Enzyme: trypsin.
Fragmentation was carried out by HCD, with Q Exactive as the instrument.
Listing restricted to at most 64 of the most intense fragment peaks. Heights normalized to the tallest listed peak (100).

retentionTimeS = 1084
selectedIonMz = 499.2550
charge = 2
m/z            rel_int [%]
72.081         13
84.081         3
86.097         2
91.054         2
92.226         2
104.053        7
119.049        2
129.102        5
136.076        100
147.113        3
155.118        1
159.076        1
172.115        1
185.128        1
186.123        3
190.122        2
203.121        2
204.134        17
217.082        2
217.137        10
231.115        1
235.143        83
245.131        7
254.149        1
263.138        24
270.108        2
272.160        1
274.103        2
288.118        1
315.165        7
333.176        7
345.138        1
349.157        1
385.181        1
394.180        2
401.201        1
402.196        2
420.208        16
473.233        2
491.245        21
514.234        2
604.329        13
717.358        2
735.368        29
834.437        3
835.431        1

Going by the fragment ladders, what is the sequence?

The precursor ion at m/z 499.2550 carries charge 2+, so its neutral mass is 996.495 Da.

y series, read from the C-terminus, starting from water plus a proton (19.018):
y1 147.113: +128.095 = K
y2 204.134: +57.021 = G
y3 333.176: +129.042 = E
y4 420.208: +87.032 = S
y5 491.245: +71.037 = A
y6 604.329: +113.084 = L/I
y7 735.368: +131.039 = M
y8 834.437: +99.069 = V
From the final y ion to the whole peptide (MH+): 163.07 = Y

b series, read from the N-terminus, starting from a proton (1.007):
b2 263.138: +262.131 = a gap (could be V + Y, in either order)
b3 394.180: +131.042 = M

matched_peptide = YVMLASEGK; calculated_mass = 996.495 Da. Note that the steps do not separate L from I.

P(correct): 99%
Peak identities: 136.076 imm(Y), 235.143 a2, 735.368 y7, 263.138 b2, 491.245 y5, 204.134 y2, 420.208 y4, 604.329 y6, 72.081 imm(V), 315.165 y3-H2O, 245.131 b2-H2O, 333.176 y3, 104.053 imm(M), 129.102 y1-H2O, 186.123 y2-H2O, 84.081 imm(K-NH3), 147.113 y1, 834.437 y8, 473.233 y5-H2O, 86.097 imm(L/I), 394.180 b3, 717.358 y7-H2O, 203.121 internal VM-CO, 217.082 internal SE, 270.108 internal ASE-H2O, 402.196 y4-H2O, 274.103 internal SEG, 185.128 internal LA, 231.115 internal VM, 159.076 internal AS, 401.201 internal LASE, 288.118 internal ASE, 272.160 internal LAS, 254.149 internal LAS-H2O, 345.138 internal ASEG